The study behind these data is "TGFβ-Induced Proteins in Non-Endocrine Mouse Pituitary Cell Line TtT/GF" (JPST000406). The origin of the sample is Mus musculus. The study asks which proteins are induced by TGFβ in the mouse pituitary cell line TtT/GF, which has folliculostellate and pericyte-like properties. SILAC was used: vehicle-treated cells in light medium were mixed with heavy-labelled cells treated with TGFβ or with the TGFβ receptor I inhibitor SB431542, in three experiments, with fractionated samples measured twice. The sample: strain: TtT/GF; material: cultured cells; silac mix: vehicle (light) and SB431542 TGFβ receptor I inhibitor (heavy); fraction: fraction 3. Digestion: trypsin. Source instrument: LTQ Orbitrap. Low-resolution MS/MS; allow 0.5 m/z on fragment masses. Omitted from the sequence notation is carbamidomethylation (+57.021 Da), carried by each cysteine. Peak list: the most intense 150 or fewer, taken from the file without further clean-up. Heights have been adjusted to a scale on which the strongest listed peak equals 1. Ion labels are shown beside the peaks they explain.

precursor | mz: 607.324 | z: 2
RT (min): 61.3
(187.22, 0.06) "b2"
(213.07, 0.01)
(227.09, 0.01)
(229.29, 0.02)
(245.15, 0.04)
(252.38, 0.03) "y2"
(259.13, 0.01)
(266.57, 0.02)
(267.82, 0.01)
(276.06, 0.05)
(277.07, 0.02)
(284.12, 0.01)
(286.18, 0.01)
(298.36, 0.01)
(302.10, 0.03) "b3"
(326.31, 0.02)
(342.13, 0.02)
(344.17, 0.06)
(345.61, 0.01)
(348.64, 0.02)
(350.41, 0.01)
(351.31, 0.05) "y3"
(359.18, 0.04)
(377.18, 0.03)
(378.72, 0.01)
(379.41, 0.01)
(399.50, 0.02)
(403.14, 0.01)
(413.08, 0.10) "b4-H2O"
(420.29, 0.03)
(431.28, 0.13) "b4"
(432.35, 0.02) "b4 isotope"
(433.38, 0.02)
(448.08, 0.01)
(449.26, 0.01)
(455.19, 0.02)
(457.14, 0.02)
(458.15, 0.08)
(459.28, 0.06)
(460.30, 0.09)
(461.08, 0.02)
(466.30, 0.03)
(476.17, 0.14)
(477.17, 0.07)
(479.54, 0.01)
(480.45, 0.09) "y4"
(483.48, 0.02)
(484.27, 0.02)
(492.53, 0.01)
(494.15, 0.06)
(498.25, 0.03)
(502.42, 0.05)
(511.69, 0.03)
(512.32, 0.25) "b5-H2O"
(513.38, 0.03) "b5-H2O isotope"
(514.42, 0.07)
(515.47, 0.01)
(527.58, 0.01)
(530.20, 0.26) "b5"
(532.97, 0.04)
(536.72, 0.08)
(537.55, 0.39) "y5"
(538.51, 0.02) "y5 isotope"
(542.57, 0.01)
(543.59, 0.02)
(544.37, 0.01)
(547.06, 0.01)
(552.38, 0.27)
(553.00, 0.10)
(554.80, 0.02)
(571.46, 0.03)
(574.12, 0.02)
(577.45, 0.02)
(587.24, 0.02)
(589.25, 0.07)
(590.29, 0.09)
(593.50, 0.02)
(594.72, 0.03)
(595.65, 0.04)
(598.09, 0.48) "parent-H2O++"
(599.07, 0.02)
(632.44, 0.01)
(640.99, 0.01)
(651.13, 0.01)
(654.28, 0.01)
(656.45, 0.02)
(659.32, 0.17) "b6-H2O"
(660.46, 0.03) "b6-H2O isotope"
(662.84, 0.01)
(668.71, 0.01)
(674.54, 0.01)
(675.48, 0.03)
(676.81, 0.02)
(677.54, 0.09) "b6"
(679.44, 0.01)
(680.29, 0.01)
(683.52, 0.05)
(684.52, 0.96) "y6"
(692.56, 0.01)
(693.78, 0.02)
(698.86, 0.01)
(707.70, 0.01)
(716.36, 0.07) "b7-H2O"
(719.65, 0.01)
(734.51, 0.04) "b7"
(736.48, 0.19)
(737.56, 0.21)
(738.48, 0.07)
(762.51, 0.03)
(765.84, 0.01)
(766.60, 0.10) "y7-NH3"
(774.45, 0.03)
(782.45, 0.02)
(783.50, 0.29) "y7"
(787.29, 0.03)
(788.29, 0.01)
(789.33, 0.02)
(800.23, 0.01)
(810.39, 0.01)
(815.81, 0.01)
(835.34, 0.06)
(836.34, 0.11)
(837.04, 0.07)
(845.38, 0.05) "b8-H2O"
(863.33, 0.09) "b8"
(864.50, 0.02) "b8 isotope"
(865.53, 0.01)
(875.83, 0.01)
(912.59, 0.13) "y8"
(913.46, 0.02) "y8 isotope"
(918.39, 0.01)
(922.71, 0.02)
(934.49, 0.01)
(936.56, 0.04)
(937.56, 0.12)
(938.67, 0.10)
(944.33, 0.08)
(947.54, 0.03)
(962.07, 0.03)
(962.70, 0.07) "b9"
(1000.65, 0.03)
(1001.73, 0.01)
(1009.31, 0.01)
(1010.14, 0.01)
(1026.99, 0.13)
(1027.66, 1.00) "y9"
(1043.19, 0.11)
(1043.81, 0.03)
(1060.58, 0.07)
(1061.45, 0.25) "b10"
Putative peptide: SVDEVFGEVVK[+6.0201]
ID confidence: confident, 99%
Alternative assignments: none close
PTMs: a heavy SILAC label on K11; Calculated monoisotopic mass: 1212.6333 Da; Backbone bonds with an ion: 9 of 10; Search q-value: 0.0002; Protein match: UMP-CMP kinase (Cmpk1, Q9DBP5); Location: 180-190; Order taken from the database: S1-V2